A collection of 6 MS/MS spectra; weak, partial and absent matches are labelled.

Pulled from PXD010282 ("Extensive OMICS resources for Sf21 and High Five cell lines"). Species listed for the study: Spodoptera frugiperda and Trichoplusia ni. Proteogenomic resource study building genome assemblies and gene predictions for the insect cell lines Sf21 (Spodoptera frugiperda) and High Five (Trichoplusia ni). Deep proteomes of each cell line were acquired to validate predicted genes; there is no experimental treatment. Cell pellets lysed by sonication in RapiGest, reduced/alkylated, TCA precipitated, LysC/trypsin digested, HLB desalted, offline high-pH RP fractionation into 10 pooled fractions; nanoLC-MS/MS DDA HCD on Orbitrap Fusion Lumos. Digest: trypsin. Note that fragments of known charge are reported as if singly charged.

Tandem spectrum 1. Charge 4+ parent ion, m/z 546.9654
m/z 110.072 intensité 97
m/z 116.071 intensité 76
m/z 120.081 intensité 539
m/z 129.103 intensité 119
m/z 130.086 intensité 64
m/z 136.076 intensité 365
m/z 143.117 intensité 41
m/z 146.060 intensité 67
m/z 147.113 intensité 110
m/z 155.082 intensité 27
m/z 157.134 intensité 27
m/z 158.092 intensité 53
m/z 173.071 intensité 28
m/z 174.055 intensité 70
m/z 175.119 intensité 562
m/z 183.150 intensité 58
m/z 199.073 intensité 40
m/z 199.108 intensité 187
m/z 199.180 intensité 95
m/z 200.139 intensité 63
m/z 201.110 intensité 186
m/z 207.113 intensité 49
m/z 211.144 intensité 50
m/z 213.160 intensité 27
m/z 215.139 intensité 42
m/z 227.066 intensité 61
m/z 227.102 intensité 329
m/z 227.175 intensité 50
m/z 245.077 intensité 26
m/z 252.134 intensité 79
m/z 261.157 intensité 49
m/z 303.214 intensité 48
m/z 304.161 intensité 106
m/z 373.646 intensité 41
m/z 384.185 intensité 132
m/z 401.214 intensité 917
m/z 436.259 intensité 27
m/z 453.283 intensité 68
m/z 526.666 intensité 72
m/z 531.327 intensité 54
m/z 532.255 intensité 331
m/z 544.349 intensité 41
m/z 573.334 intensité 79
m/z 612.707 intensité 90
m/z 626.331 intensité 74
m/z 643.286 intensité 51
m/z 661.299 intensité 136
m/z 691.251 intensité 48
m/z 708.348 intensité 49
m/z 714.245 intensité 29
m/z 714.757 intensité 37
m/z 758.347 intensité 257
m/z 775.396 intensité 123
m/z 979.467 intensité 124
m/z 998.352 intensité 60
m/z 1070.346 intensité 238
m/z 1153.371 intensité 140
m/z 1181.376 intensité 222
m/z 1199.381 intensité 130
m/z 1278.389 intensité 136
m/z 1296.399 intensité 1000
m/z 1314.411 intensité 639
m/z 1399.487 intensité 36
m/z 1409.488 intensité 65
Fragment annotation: y1 at 175.119, y2 at 304.161, y3 at 401.214, y3(2+) at 201.110, y4 at 532.255, y5 at 661.299, y6 at 758.347, b2 at 245.077, b9 at 1070.346, b10 at 1199.381, b11 at 1314.411, y1-NH3 at 158.092, y3-NH3 at 384.185, y5-H2O at 643.286, b2-H2O at 227.066, b10-H2O at 1181.376, b11-H2O at 1296.399, b12-H2O at 1409.488, internal-IP-CO at 183.150, internal-PE-CO at 199.108, internal-IP at 211.144, internal-PE at 227.102, imm(F) at 120.081, imm(Y) at 136.076
Sequence: EDGSFYEFGEDIPEMPER + a calcium ion in place of two protons (+37.947 Da) (site open)
Probability: 90%

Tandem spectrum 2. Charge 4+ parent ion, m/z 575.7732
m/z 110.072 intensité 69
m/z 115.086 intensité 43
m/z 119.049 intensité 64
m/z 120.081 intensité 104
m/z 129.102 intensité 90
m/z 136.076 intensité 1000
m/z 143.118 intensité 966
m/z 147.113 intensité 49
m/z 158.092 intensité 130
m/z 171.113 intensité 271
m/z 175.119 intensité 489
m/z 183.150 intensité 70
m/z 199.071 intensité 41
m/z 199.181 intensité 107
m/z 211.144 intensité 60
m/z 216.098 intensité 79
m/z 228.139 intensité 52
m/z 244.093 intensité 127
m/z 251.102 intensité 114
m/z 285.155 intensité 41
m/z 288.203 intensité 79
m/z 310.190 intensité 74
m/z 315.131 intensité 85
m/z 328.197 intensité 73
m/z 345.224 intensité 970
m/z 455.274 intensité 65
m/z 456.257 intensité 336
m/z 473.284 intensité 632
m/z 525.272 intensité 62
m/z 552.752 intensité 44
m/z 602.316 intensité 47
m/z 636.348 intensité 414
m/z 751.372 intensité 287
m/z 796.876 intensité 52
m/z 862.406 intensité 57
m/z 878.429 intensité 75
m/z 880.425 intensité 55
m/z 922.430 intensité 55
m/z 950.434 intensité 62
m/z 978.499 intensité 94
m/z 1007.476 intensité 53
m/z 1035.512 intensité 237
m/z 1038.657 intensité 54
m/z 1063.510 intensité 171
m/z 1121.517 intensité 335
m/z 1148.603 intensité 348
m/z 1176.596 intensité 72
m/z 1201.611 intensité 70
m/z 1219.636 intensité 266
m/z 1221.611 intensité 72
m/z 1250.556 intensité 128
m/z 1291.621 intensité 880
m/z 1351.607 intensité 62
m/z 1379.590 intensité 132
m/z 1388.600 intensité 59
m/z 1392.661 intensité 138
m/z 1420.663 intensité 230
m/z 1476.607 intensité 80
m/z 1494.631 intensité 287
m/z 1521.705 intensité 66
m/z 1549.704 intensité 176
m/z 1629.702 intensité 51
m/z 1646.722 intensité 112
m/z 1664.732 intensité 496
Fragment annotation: nothing assigned
Sequence: no reliable match

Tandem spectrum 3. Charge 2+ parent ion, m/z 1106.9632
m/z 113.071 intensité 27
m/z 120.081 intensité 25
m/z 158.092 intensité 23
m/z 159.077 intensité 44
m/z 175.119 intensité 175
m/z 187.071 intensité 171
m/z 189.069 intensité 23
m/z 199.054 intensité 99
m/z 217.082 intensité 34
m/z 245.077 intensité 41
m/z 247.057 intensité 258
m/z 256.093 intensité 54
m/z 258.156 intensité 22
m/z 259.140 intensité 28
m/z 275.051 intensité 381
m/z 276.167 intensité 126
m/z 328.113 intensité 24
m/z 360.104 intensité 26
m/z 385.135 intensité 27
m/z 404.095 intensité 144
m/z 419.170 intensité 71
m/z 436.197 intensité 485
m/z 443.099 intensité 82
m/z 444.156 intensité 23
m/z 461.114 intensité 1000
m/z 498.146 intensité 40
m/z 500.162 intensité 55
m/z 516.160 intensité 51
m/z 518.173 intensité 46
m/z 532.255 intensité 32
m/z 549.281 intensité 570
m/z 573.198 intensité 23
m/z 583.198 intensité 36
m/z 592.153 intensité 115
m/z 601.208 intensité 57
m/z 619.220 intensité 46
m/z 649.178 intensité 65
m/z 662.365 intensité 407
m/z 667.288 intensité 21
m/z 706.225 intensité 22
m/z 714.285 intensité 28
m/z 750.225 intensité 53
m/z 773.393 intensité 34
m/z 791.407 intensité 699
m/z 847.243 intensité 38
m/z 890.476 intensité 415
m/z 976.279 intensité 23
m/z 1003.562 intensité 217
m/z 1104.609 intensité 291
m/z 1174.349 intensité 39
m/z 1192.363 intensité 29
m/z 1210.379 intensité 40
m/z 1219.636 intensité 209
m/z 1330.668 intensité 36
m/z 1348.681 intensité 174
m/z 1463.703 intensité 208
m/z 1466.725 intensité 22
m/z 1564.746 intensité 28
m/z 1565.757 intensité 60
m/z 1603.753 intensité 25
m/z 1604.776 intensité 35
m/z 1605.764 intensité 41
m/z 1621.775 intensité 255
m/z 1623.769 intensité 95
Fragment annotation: y1 at 175.119, y2 at 276.167, y3 at 436.197, y4 at 549.281, y5 at 662.365, y6 at 791.407, y7 at 890.476, y8 at 1003.562, y9 at 1104.609, y10 at 1219.636, y11 at 1348.681, y12 at 1463.703, y13 at 1564.746, y14 at 1621.775, b2 at 275.051, b3 at 404.095, b4 at 461.114, b5 at 592.153, b6 at 649.178, b7 at 750.225, b11 at 1210.379, y1-NH3 at 158.092, y2-H2O at 258.156, y2-NH3 at 259.140, y3-NH3 at 419.170, y4-NH3 at 532.255, y6-H2O at 773.393, y11-H2O at 1330.668, y14-H2O at 1603.753, b8-H2O at 847.243, b9-H2O at 976.279, b11-H2O at 1192.363, a2 at 247.057, internal-GT at 159.077, internal-EG at 187.071, internal-GM at 189.069, internal-TD at 217.082, internal-DE at 245.077, internal-DED at 360.104
Sequence: C[Pyro-carbamidomethyl]MEGMGTDEDTLVEILC[Carbamidomethyl]TR
Probability: 75%
Not ruled out: anything else (25%)

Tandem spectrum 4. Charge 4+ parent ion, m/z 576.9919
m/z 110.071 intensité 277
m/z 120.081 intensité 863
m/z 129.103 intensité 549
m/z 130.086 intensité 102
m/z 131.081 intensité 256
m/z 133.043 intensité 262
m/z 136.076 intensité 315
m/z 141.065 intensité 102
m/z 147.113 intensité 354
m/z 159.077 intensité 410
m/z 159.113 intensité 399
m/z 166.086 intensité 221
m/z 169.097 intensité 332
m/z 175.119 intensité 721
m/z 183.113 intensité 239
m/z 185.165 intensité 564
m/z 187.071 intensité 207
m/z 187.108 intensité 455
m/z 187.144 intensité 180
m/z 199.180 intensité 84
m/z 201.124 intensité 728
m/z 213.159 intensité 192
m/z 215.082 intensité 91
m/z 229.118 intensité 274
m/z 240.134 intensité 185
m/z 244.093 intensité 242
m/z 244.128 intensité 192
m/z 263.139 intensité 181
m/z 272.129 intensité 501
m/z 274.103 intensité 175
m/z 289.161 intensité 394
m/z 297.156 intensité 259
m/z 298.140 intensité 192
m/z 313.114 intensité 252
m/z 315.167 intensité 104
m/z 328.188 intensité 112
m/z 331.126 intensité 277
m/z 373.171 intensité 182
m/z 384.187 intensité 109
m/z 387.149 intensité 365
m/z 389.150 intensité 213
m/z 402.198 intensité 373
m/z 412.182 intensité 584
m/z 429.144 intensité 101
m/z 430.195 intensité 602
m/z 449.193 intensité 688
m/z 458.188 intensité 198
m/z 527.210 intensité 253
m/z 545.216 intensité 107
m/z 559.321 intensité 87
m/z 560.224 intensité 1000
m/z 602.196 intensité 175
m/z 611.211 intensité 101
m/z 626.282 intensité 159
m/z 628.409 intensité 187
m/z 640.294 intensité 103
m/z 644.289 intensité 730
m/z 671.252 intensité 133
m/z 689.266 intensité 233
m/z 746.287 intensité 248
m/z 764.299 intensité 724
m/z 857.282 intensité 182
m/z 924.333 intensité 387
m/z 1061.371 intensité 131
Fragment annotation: nothing assigned
Sequence: no reliable match

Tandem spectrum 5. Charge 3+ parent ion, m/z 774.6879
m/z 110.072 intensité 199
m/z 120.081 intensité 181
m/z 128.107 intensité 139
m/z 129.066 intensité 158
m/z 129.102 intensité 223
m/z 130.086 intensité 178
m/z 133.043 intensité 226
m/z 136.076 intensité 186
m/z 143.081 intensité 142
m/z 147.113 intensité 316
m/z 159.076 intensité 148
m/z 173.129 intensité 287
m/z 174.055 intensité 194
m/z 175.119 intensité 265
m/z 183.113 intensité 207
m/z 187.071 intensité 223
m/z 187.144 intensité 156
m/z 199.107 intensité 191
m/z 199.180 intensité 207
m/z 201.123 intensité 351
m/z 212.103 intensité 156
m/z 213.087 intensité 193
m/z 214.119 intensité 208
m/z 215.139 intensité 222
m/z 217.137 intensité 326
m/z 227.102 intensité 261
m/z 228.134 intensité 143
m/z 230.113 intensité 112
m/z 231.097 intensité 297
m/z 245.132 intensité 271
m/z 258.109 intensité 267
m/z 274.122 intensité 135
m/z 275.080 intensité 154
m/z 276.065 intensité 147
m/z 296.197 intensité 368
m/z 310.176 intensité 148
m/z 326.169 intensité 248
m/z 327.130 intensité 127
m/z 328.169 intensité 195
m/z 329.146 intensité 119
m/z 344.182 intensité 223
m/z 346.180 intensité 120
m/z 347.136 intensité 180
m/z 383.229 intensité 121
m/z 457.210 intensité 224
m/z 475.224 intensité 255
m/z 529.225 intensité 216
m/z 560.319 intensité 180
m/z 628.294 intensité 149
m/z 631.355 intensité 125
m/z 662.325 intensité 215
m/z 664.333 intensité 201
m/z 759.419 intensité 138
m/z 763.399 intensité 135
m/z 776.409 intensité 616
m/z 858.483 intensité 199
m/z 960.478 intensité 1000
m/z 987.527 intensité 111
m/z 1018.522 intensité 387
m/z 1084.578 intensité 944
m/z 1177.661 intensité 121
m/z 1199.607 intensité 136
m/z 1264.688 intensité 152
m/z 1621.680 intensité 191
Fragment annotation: y1 at 147.113, y2 at 310.176, y4 at 560.319, y5 at 631.355, y6 at 759.419, y7 at 858.483, y8 at 987.527, y9 at 1084.578, y10 at 1199.607, b2 at 129.066, b3 at 347.136, y1-H2O at 129.102, y1-NH3 at 130.086, internal-LDP at 326.169, internal-PEVQAH at 662.325, imm(H) at 110.072, imm(C(cam)) at 133.043, imm(Y) at 136.076
Sequence: GAW[Dioxidation]M[Oxidation]ELC[Carbamidomethyl]NLDPEVQAHLYK
Probability: 90%

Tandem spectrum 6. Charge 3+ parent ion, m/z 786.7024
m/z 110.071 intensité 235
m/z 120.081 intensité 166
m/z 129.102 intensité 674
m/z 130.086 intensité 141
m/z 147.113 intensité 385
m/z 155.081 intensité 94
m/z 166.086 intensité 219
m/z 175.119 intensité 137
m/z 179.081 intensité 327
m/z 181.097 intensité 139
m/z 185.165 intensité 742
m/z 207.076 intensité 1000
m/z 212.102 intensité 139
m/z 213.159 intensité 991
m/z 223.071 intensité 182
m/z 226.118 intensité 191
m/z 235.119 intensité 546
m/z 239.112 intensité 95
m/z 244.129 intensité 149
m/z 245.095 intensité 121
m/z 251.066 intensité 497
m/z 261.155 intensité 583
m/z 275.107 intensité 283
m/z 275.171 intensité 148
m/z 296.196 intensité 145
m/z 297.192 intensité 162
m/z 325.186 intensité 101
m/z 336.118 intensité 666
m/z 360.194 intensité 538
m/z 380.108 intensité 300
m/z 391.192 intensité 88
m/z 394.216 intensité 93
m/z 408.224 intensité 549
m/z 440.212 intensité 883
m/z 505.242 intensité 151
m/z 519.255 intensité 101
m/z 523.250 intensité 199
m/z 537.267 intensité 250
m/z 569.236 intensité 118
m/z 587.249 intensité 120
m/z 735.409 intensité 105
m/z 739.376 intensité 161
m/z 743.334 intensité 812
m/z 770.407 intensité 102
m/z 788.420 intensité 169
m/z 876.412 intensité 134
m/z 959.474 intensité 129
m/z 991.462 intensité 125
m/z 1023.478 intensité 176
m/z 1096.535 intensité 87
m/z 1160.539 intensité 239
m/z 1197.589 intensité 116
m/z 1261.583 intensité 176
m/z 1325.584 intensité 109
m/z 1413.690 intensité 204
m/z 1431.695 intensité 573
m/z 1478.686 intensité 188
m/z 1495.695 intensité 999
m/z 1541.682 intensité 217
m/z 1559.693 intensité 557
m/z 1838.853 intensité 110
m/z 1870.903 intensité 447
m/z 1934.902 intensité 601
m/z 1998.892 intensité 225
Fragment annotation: y1 at 147.113, y3 at 275.171, y5 at 569.236, y11 at 1325.584, y13 at 1559.693, y18 at 1998.892, b2 at 213.159, b3 at 360.194, y1-H2O at 129.102, y1-NH3 at 130.086, y13-H2O at 1541.682, b3-CH4SO at 296.196, a2 at 185.165, internal-PGG at 212.102, internal-PGGI at 325.186, internal-PGGID at 440.212, internal-PGGIDP at 537.267, imm(H) at 110.071, imm(F) at 120.081
Sequence: LVM[Oxidation]PGGIDPHTHFELEM[Dioxidation]MGAK
Probability: 25%
Not ruled out: LVM[Oxidation]PGGIDPHTHFELEMM[Dioxidation]GAK (15%); anything else (60%)